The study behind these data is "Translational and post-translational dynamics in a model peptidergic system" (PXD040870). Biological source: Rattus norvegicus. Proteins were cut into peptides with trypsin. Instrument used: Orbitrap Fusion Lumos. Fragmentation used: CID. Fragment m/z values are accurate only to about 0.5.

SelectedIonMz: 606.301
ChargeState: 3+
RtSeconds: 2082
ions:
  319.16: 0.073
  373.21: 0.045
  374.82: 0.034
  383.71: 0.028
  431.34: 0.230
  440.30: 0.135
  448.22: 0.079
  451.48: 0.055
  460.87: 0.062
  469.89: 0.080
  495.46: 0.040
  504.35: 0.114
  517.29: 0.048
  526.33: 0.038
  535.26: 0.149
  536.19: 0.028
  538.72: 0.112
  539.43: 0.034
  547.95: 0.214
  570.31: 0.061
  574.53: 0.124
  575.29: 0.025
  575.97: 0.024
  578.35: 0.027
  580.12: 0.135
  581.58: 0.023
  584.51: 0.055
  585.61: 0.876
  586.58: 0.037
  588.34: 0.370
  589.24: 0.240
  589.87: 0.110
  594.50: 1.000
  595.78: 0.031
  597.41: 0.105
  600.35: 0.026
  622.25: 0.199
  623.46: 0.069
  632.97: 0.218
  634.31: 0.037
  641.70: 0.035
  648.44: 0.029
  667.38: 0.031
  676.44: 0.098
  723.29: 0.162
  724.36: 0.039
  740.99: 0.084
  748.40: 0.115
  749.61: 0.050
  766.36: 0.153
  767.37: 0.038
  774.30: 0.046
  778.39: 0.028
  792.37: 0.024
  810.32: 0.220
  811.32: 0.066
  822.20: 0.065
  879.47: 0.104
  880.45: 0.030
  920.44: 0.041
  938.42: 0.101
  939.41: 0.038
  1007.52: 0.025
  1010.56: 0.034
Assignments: 594.50 a3, 810.32 y8, 632.97 b10-H2O++, 547.95 b8++, 622.25 y6, 723.29 y7, 766.36 b5, 535.26 y5, 440.30 b6++, 748.40 b5-H2O, 504.35 b7++, 538.72 b8-H2O++, 879.47 b6, 938.42 y9, 676.44 b11-H2O++, 740.99 b12-H2O++, 448.22 y4, 319.16 y3, 811.32 y8 isotope, 724.36 y7 isotope, 526.33 y10++, 939.41 y9 isotope, 767.37 b5 isotope, 880.45 b6 isotope, 778.39 b13++, 536.19 y5 isotope, 1007.52 b7, 792.37 y8-H2O
Assignment: (+304.21)-TTDGSLQSTSSEGSR (0.99)
Formula: C65[13C]7H122N20[15N]2O32
Explained intensity: 52%
Bonds covered: 9 of 14
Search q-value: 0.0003
Neutral mass: 1815.881 Da
Order taken from the database: T1-S5, S14-R15